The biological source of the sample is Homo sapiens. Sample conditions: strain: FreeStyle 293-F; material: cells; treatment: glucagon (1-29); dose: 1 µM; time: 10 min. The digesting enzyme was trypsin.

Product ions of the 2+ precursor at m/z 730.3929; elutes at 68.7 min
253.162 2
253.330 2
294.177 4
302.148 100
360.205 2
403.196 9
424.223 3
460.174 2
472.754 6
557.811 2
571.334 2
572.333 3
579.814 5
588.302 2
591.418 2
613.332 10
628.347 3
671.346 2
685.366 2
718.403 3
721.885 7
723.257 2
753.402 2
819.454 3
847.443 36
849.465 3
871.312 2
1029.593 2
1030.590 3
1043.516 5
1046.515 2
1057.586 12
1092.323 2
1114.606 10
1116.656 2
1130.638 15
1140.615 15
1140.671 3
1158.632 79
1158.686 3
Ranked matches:
1. IRFPGFEPLTPW [99%]
PTMs: none; Formula: C73H102N16O16; Calculated monoisotopic mass: 1458.7660 Da; Explained intensity: 83%; Bonds covered: 8 of 11; Organism: Homo sapiens; Observed mass: 1458.771 Da; Cleavage: one end was not made by the enzyme; Order not fixed by the main ion series: I1-F3, P4-G5
Explained peaks:
302.148,y2
1158.632,b10
847.443,b7
1130.638,a10
1140.615,b10-H2O
1057.586,b9
613.332,y5
403.196,y3
721.885,parent-NH3++
472.754,b8++
579.814,b10++
1043.516,y9
819.454,a7
718.403,b6
628.347,b11++
424.223,b7++
253.162,b2-NH3
571.334,b5